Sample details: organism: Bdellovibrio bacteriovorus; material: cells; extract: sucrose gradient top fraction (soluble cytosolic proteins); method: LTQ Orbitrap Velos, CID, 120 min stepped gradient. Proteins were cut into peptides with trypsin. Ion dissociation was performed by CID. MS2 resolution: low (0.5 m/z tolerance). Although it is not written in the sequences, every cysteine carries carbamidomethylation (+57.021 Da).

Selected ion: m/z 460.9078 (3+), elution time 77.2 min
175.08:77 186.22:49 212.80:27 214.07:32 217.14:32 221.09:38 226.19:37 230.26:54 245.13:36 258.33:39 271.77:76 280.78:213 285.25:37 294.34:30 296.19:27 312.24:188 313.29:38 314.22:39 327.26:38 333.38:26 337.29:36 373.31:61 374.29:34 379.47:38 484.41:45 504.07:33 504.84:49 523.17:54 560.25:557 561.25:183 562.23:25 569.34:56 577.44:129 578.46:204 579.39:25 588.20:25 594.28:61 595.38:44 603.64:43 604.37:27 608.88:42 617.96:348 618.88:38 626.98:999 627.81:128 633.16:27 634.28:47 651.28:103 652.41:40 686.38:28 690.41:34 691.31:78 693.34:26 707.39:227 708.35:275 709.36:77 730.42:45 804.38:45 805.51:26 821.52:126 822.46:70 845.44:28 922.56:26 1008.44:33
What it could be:
1. KPFYDGLTFHR, probability 0.99
Modifications: none; Calculated mass: 1379.6986 Da; Share of listed intensity explained: 65%; Bonds covered: 10 of 10; Precursor neutral mass: 1379.702 Da; Stretches of unproven order: none
Peak labels:
mz,ion
175.08,y1
312.24,y2
560.25,y4
280.78,y4 2+
730.42,y6
845.44,y7
1008.44,y8
504.84,y8 2+
578.46,y9 2+
626.98,y10 2+
226.19,b2
373.31,b3
651.28,b5
708.35,b6
821.52,b7
922.56,b8
617.96,y10-H2O 2+
561.25,y4 isotope
652.41,b5 isotope
709.36,b6 isotope
822.46,b7 isotope